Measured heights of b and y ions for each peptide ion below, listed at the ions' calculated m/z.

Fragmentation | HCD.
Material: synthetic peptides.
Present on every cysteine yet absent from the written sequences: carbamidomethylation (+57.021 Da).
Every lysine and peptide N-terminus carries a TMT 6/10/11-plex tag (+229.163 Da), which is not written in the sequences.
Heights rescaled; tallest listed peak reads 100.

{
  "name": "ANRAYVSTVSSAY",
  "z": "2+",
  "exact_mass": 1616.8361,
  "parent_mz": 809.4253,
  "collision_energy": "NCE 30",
  "mz_array": [1365.732, 1317.643, 1278.700, 1191.668, 1092.600, 991.552, 904.520, 805.452, 718.888, 683.370, 642.388, 639.854, 596.338, 571.351, 546.804, 526.251, 496.280, 452.764, 427.182, 415.250, 340.150, 301.207, 253.118, 182.081],
  "intensity_array": [3, 1, 6, 10, 9, 4, 8, 4, 67, 98, 2, 100, 71, 4, 64, 2, 12, 12, 7, 1, 6, 4, 31, 34],
  "annotation": ["b11+", "y12+", "b10+", "b9+", "b8+", "b7+", "b6+", "b5+", "b12++", "b11++", "b4+", "b10++", "b9++", "b3+", "b8++", "y5+", "b7++", "b6++", "y4+", "b2+", "y3+", "b1+", "y2+", "y1+"]
}

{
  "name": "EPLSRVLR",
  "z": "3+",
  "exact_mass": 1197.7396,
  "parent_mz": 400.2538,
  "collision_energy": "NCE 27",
  "mz_array": [656.382, 569.350, 512.821, 456.266, 420.774, 406.745, 387.271, 359.213, 315.706, 288.203, 272.190, 194.139, 175.119],
  "intensity_array": [3, 12, 25, 30, 100, 17, 14, 59, 3, 6, 1, 1, 21],
  "annotation": ["b4+", "b3+", "b7++", "b2+", "y7++", "b5++", "y3+", "b1+", "y5++", "y2+", "y4++", "y3++", "y1+"]
}

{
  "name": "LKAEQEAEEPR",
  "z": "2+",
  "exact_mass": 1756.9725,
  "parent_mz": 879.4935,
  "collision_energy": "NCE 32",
  "mz_array": [1486.815, 1415.733, 1357.773, 1228.730, 1157.693, 1058.475, 1028.651, 987.438, 900.592, 792.438, 771.549, 743.911, 730.337, 708.370, 700.512, 679.390, 614.869, 601.294, 579.350, 530.257, 401.214, 343.254, 272.172, 175.119],
  "intensity_array": [52, 7, 22, 6, 14, 11, 4, 2, 13, 4, 3, 23, 2, 7, 10, 9, 3, 18, 5, 2, 15, 7, 100, 8],
  "annotation": ["b9+", "y10+", "b8+", "b7+", "b6+", "y9+", "b5+", "y8+", "b4+", "b10++", "b3+", "b9++", "y6+", "y10++", "b2+", "b8++", "b7++", "y5+", "b6++", "y4+", "y3+", "b1+", "y2+", "y1+"]
}

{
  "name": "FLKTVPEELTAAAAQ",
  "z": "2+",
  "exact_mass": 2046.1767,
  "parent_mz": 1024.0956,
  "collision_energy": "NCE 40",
  "mz_array": [1402.835, 1273.792, 1047.697, 948.628, 880.024, 847.581, 844.505, 808.987, 758.463, 701.921, 637.400, 490.323, 377.239, 289.151, 218.114, 147.076],
  "intensity_array": [3, 2, 23, 23, 1, 19, 6, 21, 33, 100, 45, 13, 20, 2, 19, 30],
  "annotation": ["b8+", "b7+", "b5+", "b4+", "b12++", "b3+", "b11++", "b10++", "b9++", "b8++", "b7++", "b2+", "b1+", "y3+", "y2+", "y1+"]
}

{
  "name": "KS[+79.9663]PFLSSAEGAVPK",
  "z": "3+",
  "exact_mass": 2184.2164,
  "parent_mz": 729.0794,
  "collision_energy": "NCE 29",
  "mz_array": [1431.804, 1187.683, 1074.599, 987.567, 900.535, 856.955, 829.498, 807.421, 771.902, 743.391, 716.406, 700.456, 678.870, 643.352, 572.397, 556.320, 499.777, 473.328, 377.717, 376.276, 294.218, 237.168],
  "intensity_array": [5, 2, 6, 5, 5, 10, 8, 14, 8, 11, 2, 17, 5, 2, 13, 16, 10, 100, 22, 28, 4, 6],
  "annotation": ["y12+", "y10+", "y9+", "y8+", "y7+", "b12++", "y6+", "b11++", "b10++", "b9++", "y12++", "y5+", "b8++", "b7++", "y3+", "b5++", "b4++", "y2+", "b2++", "y1+", "b1++", "y2++"]
}

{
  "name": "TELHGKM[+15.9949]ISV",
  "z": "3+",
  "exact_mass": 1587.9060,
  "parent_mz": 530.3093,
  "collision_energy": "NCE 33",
  "mz_array": [879.517, 822.496, 710.403, 692.905, 636.363, 573.345, 565.334, 562.845, 508.792, 465.238, 460.260, 384.216, 355.705, 331.218, 318.202, 205.118, 118.086],
  "intensity_array": [20, 2, 12, 2, 10, 100, 24, 39, 26, 4, 90, 27, 71, 6, 6, 18, 4],
  "annotation": ["y6+", "y5+", "b4+", "b8++", "b7++", "b3+", "y8++", "b6++", "y7++", "y4+", "b2+", "b5++", "b4++", "b1+", "y3+", "y2+", "y1+"]
}

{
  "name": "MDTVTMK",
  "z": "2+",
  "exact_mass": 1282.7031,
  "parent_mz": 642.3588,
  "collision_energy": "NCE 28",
  "mz_array": [923.507, 908.442, 808.480, 777.401, 707.432, 676.354, 608.364, 577.285, 507.316, 476.238, 376.276, 361.211],
  "intensity_array": [33, 10, 68, 13, 18, 35, 46, 20, 19, 100, 37, 33],
  "annotation": ["y6+", "b6+", "y5+", "b5+", "y4+", "b4+", "y3+", "b3+", "y2+", "b2+", "y1+", "b1+"]
}